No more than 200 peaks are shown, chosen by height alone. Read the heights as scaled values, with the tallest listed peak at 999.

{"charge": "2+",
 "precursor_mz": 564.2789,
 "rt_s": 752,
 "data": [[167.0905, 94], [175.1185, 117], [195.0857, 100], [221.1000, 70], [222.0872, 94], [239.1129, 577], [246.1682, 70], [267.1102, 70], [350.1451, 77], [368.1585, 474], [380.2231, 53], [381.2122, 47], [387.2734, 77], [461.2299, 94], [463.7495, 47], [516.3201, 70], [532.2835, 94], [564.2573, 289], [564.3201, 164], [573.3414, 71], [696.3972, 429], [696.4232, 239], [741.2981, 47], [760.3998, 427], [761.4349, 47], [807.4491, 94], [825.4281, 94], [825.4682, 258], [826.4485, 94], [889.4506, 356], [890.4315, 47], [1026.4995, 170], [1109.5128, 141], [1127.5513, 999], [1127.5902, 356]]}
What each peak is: 175.1185 (y1+) | 387.2734 (y3+) | 516.3201 (y4+) | 760.3998 (y6+) | 889.4506 (y7+) | 1026.4995 (y8+) | 239.1129 (b2+) | 368.1585 (b3+) | 741.2981 (b6+) | 696.3972 (y6-CH4SO+) | 221.1000 (b2-H2O+) | 350.1451 (b3-H2O+) | 532.2835 (prec-CH4SO++) | 1127.5513 (prec+) | 267.1102 (HE internal)
Proposed peptide: THEPM[Oxidation]EVLR
Est. probability: 0.99
Not ruled out: nothing close
Modifications: oxidation on M5
Formula: C47H78N14O16S
Calculated monoisotopic mass: 1126.5441 Da
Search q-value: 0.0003
Neutral mass: 1126.543 Da

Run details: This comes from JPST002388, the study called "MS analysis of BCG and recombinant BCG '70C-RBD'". Conditions of this sample: organism: Mycobacterium bovis BCG; medium: Sauton medium; extract: SDS-PAGE gel band, in-gel trypsin digest. The digestion used trypsin. The mass spectrometer was TripleTOF 5600.